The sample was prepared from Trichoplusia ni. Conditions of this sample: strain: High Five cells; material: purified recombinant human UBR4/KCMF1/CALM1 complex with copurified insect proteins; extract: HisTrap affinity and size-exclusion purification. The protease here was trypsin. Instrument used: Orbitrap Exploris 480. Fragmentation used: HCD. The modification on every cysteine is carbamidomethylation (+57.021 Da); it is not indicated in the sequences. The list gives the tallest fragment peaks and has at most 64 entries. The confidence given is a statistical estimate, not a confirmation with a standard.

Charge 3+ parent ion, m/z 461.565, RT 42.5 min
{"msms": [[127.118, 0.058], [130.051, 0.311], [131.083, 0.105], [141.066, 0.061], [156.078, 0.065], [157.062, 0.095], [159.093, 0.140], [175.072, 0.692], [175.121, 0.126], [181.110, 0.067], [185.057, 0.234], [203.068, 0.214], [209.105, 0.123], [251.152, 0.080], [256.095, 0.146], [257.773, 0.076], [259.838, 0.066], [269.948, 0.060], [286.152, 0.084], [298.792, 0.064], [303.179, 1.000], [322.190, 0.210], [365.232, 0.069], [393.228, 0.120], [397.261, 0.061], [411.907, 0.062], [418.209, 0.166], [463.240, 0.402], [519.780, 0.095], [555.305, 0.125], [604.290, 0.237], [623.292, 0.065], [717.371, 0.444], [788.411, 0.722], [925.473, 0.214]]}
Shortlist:
1. DSAALHALWDQR 0.99
Modifications: none | Chemical formula: C60H91N19O19 | Share of listed intensity explained: 82% | Bond coverage: 10 of 11 | Source protein: Spectrin alpha chain isoform X1 (LOC113494614, A0A7E5VKL6) | Protein positions: 452-463 | Taxon: Trichoplusia ni | Neutral mass: 1381.673 Da | Order not fixed by the main ion series: D1-S2
Peak identities:
| m/z | ion |
|---|---|
| 159.093 | imm. W |
| 175.072 | a2 |
| 175.121 | y1 |
| 181.110 | int. HA-CO |
| 185.057 | b2-H2O |
| 203.068 | b2 |
| 209.105 | int. HA |
| 251.152 | int. LH |
| 256.095 | b3-H2O |
| 286.152 | y2-NH3 |
| 303.179 | y2 |
| 322.190 | int. ALH |
| 393.228 | int. AALH |
| 418.209 | y3 |
| 463.240 | y7²⁺ |
| 519.780 | y8²⁺ |
| 555.305 | y9²⁺ |
| 604.290 | y4 |
| 717.371 | y5 |
| 788.411 | y6 |
| 925.473 | y7 |